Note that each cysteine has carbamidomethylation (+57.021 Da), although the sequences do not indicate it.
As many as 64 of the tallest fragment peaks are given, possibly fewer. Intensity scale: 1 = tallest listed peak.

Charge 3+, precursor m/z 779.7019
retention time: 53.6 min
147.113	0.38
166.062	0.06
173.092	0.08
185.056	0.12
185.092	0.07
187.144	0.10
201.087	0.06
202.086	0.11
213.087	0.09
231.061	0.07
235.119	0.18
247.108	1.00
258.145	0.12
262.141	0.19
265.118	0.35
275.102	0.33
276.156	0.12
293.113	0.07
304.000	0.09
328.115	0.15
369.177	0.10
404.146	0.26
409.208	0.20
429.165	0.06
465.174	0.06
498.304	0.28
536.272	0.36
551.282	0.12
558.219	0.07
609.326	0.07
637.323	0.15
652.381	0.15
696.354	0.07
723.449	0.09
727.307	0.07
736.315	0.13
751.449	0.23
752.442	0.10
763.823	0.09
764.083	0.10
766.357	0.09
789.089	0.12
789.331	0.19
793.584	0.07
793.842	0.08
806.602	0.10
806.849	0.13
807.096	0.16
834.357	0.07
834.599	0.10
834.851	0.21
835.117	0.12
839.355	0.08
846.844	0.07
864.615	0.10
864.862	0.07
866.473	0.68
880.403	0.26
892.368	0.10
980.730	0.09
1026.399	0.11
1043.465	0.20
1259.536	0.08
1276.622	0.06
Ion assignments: 147.113 = y1, 276.156 = y2, 536.272 = y4, 637.323 = y5, 766.357 = y6, 880.403 = y7, 1043.465 = y8, 1259.536 = y10, 736.315 = y12++, 793.842 = y13++, 498.304 = b4, 652.381 = b6, 751.449 = b7, 866.473 = b8, 258.145 = y2-H2O, 727.307 = y12-H2O++, 834.357 = y14-H2O++, 834.851 = y14-NH3++, 1276.622 = b12-H2O, 723.449 = a7, 328.115 = internal DPD, 369.177 = internal PGVD, 429.165 = internal PDDT
Putative peptide: VRIEPGVDPDDTYNETPYEK - high
PTMs: none | Theoretical neutral mass: 2336.0808 Da | Error: +1.3 ppm | Share of listed intensity explained: 42% | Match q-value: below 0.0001 | Observed mass: 2336.084 Da

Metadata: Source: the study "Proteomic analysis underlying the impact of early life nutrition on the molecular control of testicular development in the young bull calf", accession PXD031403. The analysed material came from Bos taurus. Experimental condition: material: testes parenchyma. The protease here was trypsin. How were the spectra acquired? On Q Exactive, using HCD.